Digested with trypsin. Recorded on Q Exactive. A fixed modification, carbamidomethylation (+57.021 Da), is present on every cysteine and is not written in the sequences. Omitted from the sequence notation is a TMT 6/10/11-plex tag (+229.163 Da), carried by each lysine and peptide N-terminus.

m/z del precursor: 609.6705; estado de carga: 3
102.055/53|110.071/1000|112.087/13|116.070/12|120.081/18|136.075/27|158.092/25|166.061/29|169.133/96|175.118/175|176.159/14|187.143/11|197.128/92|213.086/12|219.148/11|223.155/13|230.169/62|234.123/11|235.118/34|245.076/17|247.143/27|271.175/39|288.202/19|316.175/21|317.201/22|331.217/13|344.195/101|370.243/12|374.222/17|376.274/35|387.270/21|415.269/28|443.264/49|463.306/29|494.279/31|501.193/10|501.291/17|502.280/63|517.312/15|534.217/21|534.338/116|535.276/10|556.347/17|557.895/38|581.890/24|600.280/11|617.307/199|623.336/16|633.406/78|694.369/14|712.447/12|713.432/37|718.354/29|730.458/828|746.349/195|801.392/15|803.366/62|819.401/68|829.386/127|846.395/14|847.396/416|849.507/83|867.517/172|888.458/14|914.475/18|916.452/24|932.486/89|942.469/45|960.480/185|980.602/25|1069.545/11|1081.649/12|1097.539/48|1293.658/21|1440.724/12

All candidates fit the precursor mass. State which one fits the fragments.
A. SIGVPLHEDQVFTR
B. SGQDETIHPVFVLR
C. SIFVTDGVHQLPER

Answer: B, SGQDETIHPVFVLR.

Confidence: confident, 99%
Ion assignments:
H immonium 110.071
y(6) 730.458
b(6) 847.396
b(4) 617.307
b(5) 746.349
b(7) 960.480
y(1) 175.118
y(7) 867.517
b(6)-18 829.386
y(4) 534.338
internal PVF 344.195
internal PV-28 169.133
internal PV 197.128
a(7) 932.486
y(5) 633.406
a(6) 819.401
b(3) 502.280
tag ion 230.169
E immonium 102.055
internal PVFV 443.264
b(8) 1097.539
b(7)-18 942.469
y(2)-17 271.175
y(6)-17 713.432
internal HP 235.118
a(5) 718.354
internal VF 247.143
y(8) 980.602
y(1)-17 158.092
b(1) 317.201
b(10) 1293.658
y(3) 387.270
y(2) 288.202
F immonium 120.081
b(2) 374.222
internal DE 245.076
internal PVFVL 556.347
y(4)-17 517.312
R-17 immonium 112.087
y(3)-17 370.243
b(11) 1440.724
y(9) 1081.649
b(4)-17 600.280
internal VF-28 219.148
a(8) 1069.545